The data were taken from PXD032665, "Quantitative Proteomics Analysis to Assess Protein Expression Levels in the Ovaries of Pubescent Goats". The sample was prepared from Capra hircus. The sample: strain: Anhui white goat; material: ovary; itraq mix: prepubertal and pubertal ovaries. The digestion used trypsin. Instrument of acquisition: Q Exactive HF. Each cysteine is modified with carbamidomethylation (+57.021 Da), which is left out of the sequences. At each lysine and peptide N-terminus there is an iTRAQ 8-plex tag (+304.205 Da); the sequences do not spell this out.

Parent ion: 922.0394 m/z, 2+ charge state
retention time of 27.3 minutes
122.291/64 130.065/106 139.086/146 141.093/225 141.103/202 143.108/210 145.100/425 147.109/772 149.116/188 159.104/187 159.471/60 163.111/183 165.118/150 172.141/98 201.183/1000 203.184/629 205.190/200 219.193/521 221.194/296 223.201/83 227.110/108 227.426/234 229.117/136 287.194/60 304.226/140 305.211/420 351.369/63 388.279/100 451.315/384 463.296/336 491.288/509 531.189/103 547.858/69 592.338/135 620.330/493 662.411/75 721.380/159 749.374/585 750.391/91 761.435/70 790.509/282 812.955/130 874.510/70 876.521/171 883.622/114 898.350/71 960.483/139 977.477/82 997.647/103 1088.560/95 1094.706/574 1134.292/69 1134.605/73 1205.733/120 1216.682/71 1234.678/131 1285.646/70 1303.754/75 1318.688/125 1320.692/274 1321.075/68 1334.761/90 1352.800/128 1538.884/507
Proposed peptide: WEEPNKK
ID confidence: 0.99
Mods: only the fixed ones | Formula: C63[13C]21H135N20[15N]3O22 | Monoisotopic mass: 1842.0768 Da | Bond coverage: 6 of 6 | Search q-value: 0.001 | Neutral mass: 1842.064 Da
Ion assignments: 749.374 b3 | 1094.706 y4 | 491.288 b1 | 620.330 b2 | 305.211 whole tag | 451.315 y1 | 463.296 a1 | 721.380 a3 | 592.338 a2 | 1352.800 y6 | 1205.733 y5-H2O | 883.622 y2 | 997.647 y3 | 1334.761 y6-H2O | 547.858 y4^2+